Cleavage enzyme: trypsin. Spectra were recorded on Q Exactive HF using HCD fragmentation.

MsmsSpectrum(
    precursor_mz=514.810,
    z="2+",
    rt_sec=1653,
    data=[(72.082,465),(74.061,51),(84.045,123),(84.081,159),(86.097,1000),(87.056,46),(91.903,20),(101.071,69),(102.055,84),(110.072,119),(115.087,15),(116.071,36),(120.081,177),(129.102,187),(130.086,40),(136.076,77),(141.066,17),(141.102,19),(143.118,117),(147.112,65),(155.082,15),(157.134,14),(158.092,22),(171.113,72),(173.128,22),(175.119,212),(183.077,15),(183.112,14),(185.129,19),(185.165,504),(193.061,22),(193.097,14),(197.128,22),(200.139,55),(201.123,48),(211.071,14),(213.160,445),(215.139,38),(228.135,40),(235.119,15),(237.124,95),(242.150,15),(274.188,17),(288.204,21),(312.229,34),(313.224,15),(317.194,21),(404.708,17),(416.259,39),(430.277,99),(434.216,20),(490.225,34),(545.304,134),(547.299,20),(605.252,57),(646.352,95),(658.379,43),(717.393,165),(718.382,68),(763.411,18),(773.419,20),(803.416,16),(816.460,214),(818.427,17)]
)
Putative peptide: VLVATDIAAR
Estimated confidence: secure, 99%
Runners-up: none in contention
Intensity explained: 63%
Backbone bonds with an ion: 7 of 9
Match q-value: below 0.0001
Residues the ladder does not order: V1-L2
Assignments: Imm-V (72.082); Imm-T (74.061); Imm-L/I (86.097); int VA-CO (143.118); int IA-CO (157.134); y(1)-NH3 (158.092); int VA (171.113); y(1) (175.119); int IA (185.129); a(2) (185.165); b(2) (213.160); b(3) (312.229); y(3) (317.194); y(4) (430.277); y(5) (545.304); y(6) (646.352); y(7) (717.393); y(8) (816.460)